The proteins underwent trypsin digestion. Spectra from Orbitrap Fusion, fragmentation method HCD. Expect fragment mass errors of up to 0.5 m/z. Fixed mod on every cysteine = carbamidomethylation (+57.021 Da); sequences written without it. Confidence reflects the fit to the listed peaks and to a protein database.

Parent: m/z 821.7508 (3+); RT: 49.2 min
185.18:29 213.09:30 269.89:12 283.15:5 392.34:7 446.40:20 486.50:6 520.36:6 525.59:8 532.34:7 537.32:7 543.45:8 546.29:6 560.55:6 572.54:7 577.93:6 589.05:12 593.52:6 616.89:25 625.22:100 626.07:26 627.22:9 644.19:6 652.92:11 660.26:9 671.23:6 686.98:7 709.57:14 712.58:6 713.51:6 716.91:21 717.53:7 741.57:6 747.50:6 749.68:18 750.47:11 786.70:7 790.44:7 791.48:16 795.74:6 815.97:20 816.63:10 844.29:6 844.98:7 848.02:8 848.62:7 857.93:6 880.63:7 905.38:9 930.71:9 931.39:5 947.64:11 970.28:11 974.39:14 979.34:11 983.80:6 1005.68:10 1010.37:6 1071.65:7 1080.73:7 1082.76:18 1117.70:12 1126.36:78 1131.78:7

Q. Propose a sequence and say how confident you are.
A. VLSGCSTAVTRGEVVVVCGPSGSGK
Match probability: 0.99

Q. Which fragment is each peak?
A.
- a2, 185.18
- b2, 213.09
- y6, 532.34
- b13^2+, 660.26
- b14^2+, 709.57
- parent-18^3+, 815.97
- y9, 848.62
- b17^2+, 857.93
- y19^2+, 930.71
- y10, 947.64
- y20^2+, 974.39
- y22^2+, 1082.76
- y23^2+, 1126.36